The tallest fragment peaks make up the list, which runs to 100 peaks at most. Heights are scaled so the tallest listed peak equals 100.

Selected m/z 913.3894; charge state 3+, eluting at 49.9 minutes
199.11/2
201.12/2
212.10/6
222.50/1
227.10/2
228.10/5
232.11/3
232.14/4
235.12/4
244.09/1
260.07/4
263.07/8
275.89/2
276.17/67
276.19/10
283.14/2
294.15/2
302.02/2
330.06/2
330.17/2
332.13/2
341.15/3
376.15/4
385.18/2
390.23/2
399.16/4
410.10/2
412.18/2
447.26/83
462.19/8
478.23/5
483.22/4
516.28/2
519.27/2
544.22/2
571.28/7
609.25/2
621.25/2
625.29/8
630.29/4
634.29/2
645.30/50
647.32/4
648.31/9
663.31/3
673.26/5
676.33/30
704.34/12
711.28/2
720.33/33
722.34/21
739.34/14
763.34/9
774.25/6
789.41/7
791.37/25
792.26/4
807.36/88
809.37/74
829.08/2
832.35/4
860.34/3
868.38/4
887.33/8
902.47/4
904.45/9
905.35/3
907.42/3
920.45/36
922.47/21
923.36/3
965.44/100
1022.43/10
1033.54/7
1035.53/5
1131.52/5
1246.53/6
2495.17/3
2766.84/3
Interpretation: DPHGNIEC(+57.02)VQTLDM(+15.99)M(+15.99)PENFSDTR
Conf.: fairly high, 90%
Alternative assignments: none
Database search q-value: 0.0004; Measured neutral mass: 2737.146 Da
Ion assignments: 276.17: y2; 478.23: y4; 625.29: y5; 739.34: y6; 868.38: y7; 965.44: y8; 483.22: y8++; 634.29: b6; 763.34: b7; 923.36: b8; 462.19: b8++; 1022.43: b9; 621.25: y10-H2O++; 332.13: b3-H2O; 905.35: b8-H2O; 330.17: internal TLD; 341.15: internal PEN; 376.15: internal LDM(+15.99); 410.10: internal DM(+15.99)M(+15.99)

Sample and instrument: Digested with trypsin.